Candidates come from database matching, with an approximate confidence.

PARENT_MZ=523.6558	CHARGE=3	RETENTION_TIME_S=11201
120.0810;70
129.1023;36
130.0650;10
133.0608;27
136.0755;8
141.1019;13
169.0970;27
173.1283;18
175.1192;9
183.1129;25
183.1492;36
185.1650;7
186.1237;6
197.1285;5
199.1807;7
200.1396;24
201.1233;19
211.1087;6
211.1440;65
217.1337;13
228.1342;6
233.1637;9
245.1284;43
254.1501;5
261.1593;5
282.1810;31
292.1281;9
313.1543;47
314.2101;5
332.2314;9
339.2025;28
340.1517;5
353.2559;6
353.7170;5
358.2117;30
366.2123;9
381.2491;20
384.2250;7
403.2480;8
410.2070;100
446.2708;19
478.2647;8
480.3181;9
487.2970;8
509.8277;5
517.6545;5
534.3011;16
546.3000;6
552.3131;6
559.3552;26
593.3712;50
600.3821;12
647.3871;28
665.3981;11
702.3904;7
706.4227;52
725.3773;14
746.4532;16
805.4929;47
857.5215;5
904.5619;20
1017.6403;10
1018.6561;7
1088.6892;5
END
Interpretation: QVGVPALVVFLNK[Carbamidomethyl]K, probability 0.70
Peaks accounted for:
120.0810  immonium F
129.1023  y1-H2O
200.1396  a2
211.1087  b2-NH3
228.1342  b2
254.1501  internal GVP
282.1810  internal PAL
332.2314  y2
353.7170  y5++
366.2123  b4-H2O
381.2491  internal VPAL
384.2250  b4
403.2480  y6++
446.2708  y3
480.3181  internal PALVV
517.6545  p-H2O+++
534.3011  b6-H2O
552.3131  b6
559.3552  y4
593.3712  y10++
647.3871  b7-H2O
665.3981  b7
706.4227  y5
746.4532  b8-H2O
805.4929  y6
904.5619  y7
1017.6403  y8
1088.6892  y9

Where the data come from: Proteolytic enzyme: trypsin. MS2 spectra: HCD, acquired on Q Exactive.